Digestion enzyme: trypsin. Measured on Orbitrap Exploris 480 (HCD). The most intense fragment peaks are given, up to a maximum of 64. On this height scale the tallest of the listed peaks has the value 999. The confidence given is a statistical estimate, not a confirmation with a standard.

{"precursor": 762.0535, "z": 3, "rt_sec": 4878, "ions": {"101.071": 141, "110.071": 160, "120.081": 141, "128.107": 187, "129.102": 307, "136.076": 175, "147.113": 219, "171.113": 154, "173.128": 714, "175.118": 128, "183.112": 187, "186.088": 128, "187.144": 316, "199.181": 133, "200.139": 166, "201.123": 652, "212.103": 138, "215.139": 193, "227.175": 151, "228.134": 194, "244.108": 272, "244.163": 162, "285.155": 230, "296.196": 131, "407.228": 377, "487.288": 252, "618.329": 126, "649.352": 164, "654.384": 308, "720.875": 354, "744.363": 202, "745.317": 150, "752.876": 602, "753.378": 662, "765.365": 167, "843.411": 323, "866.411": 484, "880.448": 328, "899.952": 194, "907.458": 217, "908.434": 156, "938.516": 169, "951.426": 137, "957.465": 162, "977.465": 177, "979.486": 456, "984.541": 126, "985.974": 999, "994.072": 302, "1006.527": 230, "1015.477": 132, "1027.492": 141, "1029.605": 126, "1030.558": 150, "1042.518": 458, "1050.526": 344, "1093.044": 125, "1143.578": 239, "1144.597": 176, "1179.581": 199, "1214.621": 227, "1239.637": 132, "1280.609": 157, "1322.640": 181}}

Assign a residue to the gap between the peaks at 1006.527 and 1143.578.
Measured gap 137.051 versus residue mass 137.059: a match to histidine (H).

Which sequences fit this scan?
VTIGDIDENIAHVEVNGTPYK, probability 99%

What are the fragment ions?
- y1, 147.113
- y3, 407.228
- y8, 907.458
- y9, 1006.527
- y10, 1143.578
- y11, 1214.621
- y16^2, 899.952
- y18^2, 985.974
- y19^2, 1042.518
- y20^2, 1093.044
- b2, 201.123
- b8, 843.411
- b9, 957.465
- y1-H2O, 129.102
- y18-NH3^2, 977.465
- b2-H2O, 183.112
- b3-H2O, 296.196
- b19-NH3^2, 979.486
- a2, 173.128
- internal-IG, 171.113
- internal-TI-CO, 187.144
- internal-NI-CO, 200.139
- internal-TI, 215.139
- internal-NI, 228.134
- imm(H), 110.071
- imm(Y), 136.076